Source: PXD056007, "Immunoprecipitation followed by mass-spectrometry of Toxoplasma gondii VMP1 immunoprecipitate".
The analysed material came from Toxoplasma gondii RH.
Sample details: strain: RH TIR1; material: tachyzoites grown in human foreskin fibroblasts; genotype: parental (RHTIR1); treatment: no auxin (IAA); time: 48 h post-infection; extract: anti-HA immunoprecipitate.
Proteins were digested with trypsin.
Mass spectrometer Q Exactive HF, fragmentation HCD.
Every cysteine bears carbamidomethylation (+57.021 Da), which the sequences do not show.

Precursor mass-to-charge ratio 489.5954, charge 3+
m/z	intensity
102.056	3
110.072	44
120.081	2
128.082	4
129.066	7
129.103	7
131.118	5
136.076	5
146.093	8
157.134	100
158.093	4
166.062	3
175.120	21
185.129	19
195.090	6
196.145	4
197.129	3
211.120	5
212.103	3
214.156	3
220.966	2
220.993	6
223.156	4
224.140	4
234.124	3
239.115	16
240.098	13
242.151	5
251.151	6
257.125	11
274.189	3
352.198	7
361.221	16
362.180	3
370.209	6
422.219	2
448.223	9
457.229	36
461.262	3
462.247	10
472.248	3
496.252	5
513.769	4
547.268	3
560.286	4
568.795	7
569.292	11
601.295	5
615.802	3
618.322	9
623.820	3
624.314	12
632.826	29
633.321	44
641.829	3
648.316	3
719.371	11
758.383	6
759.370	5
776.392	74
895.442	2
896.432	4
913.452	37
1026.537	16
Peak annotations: 157.134 a2, 776.392 y7, 633.321 y11-NH3++, 110.072 Imm-H, 913.452 y8, 457.229 y8++, 632.826 y11-H2O++, 175.120 y1, 185.129 b2, 1026.537 y9, 361.221 y3, 257.125 int QQ, 719.371 y6, 569.292 y10-NH3++, 618.322 y5, 448.223 y8-H2O++, 568.795 y10-H2O++, 251.151 int LH, 758.383 y7-H2O, 195.090 int HG, 370.209 int LQQ, 601.295 y5-NH3, 242.151 int LQ, 759.370 y7-NH3, 223.156 int LH-CO, 513.769 y9++, 158.093 y1-NH3, 896.432 y8-NH3, 214.156 int LQ-CO, 274.189 y2, 102.056 Imm-E, 641.829 y11++, 895.442 y8-H2O
Candidates:
  ALQQLHGTQESVR | 99%
Formula: C61H103N21O21; Theoretical neutral mass: 1465.7637 Da; Share of listed intensity explained: 78%; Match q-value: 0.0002; Protein match: Alveolin domain containing intermediate filament IMC1 (BN1205_024030, A0A0F7V263); Position in protein: 55-67; Residues whose order the peaks leave open: A1-L2, Q9-E10